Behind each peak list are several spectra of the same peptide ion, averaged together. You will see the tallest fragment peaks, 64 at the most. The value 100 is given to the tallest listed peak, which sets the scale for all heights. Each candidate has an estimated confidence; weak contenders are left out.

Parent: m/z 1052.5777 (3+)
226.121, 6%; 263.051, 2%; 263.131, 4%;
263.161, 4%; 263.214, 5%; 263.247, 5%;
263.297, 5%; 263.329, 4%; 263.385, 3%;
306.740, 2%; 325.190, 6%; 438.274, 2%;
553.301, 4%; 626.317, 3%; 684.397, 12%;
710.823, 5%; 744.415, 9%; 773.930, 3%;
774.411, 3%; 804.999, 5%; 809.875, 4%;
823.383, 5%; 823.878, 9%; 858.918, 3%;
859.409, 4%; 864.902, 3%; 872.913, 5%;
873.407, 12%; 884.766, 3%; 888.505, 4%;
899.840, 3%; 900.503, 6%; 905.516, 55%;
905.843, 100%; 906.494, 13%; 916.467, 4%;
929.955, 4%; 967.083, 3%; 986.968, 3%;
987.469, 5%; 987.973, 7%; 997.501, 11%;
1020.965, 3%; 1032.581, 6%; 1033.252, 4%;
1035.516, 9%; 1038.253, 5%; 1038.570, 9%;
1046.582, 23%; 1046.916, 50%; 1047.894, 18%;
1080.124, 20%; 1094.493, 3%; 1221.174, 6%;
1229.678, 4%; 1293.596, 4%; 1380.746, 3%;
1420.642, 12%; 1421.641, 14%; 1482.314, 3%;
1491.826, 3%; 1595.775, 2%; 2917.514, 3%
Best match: AAIADGAKPSDLNRPGHVFPLRAQAGGVLTR, low, 60%
Peak annotations: y17(2+) (888.51) | y20(2+) (1080.12) | y23(2+) (1229.68) | b11 (997.50) | b14 (1380.75) | y13-H2O(2+) (684.40) | y23-NH3(2+) (1221.17) | b30-H2O(2+) (1482.31) | parent-H2O(3+) (1046.58) | parent-NH3(3+) (1046.92)

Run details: Species: Escherichia coli. Note that fragmentation was by HCD.